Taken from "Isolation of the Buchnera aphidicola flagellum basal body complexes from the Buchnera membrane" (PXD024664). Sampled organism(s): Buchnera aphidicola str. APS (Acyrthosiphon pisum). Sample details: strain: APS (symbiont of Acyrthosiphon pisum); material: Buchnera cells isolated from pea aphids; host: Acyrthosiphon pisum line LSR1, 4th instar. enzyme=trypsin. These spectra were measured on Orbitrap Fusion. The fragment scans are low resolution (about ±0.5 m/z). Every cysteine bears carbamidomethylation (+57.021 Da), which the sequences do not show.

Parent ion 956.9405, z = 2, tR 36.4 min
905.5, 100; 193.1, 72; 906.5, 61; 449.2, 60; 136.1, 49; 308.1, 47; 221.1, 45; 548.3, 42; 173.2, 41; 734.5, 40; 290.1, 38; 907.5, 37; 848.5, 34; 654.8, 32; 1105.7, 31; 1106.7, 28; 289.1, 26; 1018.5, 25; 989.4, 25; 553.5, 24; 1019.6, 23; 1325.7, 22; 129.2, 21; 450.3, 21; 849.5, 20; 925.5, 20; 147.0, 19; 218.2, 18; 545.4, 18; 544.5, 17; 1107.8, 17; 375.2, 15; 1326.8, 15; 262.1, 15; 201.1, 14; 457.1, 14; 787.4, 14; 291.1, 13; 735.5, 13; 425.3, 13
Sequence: GINSYYLISDGGTM(+15.99)SYR
Confidence in the match: low, 60%
Neutral mass: 1911.866 Da
Fragment matches:
905.5, 100 <?>; 193.1, 72 <?>; 906.5, 61 <?>; 449.2, 60 <?>; 136.1, 49 <imm. Y>; 308.1, 47 <?>; 221.1, 45 <?>; 548.3, 42 <?>; 173.2, 41 <?>; 734.5, 40 <?>; 290.1, 38 <?>; 907.5, 37 <?>; 848.5, 34 <?>; 654.8, 32 <?>; 1105.7, 31 <?>; 1106.7, 28 <?>; 289.1, 26 <?>; 1018.5, 25 <?>; 989.4, 25 <y9>; 553.5, 24 <?>; 1019.6, 23 <?>; 1325.7, 22 <?>; 129.2, 21 <?>; 450.3, 21 <?>; 849.5, 20 <?>; 925.5, 20 <?>; 147.0, 19 <?>; 218.2, 18 <?>; 545.4, 18 <?>; 544.5, 17 <?>; 1107.8, 17 <?>; 375.2, 15 <?>; 1326.8, 15 <?>; 262.1, 15 <?>; 201.1, 14 <?>; 457.1, 14 <?>; 787.4, 14 <y7>; 291.1, 13 <?>; 735.5, 13 <?>; 425.3, 13 <y3>